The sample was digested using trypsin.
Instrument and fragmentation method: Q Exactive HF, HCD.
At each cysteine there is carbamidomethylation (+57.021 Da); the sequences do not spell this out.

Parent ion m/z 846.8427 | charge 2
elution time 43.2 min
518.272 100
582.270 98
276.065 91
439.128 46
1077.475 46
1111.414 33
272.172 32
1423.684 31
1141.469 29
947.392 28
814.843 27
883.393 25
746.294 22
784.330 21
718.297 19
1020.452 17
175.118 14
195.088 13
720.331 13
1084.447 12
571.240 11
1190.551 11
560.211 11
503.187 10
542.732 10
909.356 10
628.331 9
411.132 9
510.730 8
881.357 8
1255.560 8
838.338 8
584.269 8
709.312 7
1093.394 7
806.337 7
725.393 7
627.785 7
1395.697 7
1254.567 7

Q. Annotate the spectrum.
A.
mz,ion
175.12,y1 +R
582.27,y4 +PM(ox)Y
784.33,y6 +SD
947.39,y7 +Y
1084.45,y8 +H
542.73,y8^2
1141.47,y9 +G
571.24,y9^2
1254.57,y10 +L
627.79,y10^2
709.31,y11^2 +Y
276.07,b2 +CN(deam)
439.13,b3 +Y
746.29,b6 +LGH
909.36,b7 +Y
1111.41,b9 +SD
518.27,y4-64
720.33,y6-64
883.39,y7-64
1020.45,y8-64
510.73,y8-64^2
1077.48,y9-64
1190.55,y10-64
1093.39,b9-18
411.13,a3
718.30,a6
881.36,a7
814.84,parent-64^2
195.09,GH internal
503.19,HYSD internal
1255.56,y10+i

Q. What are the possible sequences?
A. CN(deam)YLGHYSDPM(ox)YR
Conf.: 95%
Other candidates: CN(deam)YLGHYSDP(ox)MYR 5%

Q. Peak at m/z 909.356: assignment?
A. The annotation at m/z 909.356 is b7, which stands for the first 7 residues (CNYLGHY), charge 1+.

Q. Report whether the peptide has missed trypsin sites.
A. Zero missed sites.